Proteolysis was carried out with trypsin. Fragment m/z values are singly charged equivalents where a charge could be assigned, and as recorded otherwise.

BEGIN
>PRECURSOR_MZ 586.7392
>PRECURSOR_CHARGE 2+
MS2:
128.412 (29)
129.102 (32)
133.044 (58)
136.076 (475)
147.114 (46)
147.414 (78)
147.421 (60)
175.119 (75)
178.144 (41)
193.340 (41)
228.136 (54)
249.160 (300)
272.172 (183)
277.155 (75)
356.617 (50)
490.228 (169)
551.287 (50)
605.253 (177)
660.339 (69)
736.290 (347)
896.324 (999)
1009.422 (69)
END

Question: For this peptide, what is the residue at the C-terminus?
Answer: The residue is arginine (R).

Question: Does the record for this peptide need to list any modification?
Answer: Reportable modification: yes; carbamidomethylation on C3.

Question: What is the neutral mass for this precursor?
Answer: Result 1171.464 Da; calc: (m/z − 1.00728) × 2.

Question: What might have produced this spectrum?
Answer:
  YLC(+57.02)MDEADR | 99%

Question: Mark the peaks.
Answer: 896.324 (y7), 136.076 (imm Y), 736.290 (y6), 249.160 (a2), 605.253 (y5), 490.228 (y4), 175.119 (y1), 277.155 (b2), 133.044 (imm C(cam))